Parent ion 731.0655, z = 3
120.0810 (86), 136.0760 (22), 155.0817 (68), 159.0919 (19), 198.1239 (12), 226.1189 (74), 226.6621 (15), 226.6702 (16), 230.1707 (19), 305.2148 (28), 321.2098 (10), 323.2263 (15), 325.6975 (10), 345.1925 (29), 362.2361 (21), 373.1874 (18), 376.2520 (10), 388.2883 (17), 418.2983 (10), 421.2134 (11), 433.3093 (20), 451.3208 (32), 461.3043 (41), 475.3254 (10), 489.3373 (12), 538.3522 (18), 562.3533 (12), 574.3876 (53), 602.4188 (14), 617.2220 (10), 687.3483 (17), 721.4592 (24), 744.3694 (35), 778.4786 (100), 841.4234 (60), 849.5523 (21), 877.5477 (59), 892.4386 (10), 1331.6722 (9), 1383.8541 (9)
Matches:
1) [+304.2071]-GVLFGVPGAFTPGC[+45.9877]SK[+304.2071]	99%
Chemical formula: C88[13C]14H161N19[15N]4O25S2 | Explained intensity: 73% | Backbone bonds with an ion: 11 of 15 | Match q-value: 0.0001 | Neutral mass: 2190.175 Da | Residues the ladder does not order: P7-T11
Identified fragments: 120.0810 [F immonium], 155.0817 [int. PG], 226.1189 [int. PGA], 305.2148 [whole tag], 362.2361 [b1], 373.1874 [int. PGAF], 421.2134 [y5(2+)], 433.3093 [a2], 451.3208 [y1], 461.3043 [b2], 538.3522 [y2], 574.3876 [b3], 687.3483 [y3], 721.4592 [b4], 744.3694 [y4], 778.4786 [b5], 841.4234 [y5], 849.5523 [a6], 877.5477 [b6]

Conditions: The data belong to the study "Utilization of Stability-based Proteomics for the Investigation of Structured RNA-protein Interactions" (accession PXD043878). Sample: Homo sapiens. Recorded for this sample: strain: LNCaP; material: nuclear lysate. The peptides come from proteins digested with trypsin. Peptides were fragmented with HCD and the spectra were recorded on Orbitrap Exploris 480.